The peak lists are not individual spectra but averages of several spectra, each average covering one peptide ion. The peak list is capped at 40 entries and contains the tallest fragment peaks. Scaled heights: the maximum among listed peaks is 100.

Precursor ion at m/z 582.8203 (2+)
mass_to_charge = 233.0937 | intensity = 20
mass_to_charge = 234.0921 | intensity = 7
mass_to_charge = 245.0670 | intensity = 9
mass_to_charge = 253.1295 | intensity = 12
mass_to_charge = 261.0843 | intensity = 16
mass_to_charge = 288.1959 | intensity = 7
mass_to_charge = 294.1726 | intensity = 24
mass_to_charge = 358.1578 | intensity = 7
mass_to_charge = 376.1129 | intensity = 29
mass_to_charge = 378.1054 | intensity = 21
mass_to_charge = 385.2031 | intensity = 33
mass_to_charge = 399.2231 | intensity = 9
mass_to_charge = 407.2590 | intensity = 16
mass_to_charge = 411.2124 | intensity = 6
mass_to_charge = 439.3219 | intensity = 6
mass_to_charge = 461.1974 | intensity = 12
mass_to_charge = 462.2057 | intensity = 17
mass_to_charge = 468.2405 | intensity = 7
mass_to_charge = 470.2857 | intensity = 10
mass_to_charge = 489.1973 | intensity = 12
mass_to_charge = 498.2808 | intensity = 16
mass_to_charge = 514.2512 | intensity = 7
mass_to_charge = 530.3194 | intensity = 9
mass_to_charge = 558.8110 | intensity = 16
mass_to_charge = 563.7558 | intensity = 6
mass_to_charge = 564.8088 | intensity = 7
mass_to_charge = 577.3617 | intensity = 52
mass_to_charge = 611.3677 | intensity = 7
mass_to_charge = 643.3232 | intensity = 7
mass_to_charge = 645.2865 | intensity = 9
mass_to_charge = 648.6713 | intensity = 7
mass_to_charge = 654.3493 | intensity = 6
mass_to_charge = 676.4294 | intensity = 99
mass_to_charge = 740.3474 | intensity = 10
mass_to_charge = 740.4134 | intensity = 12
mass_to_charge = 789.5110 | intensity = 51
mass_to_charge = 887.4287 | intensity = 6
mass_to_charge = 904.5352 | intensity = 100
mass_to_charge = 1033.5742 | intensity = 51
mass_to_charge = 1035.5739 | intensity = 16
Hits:
1. MEDIVGLIFK [0.99]
Molecular formula: C54H89N11O15S; Explained intensity: 70%
Explained peaks:
m/z 233.09: a2
m/z 261.08: b2
m/z 294.17: y2
m/z 358.16: EDI internal
m/z 376.11: b3
m/z 385.20: DIVG internal
m/z 407.26: y3
m/z 461.20: a4
m/z 489.20: b4
m/z 577.36: y5
m/z 645.29: b6
m/z 676.43: y6
m/z 740.35: b7-H2O
m/z 789.51: y7
m/z 904.54: y8
m/z 1033.57: y9

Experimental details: Derived from Zea mays. Precursor fragmentation: CID.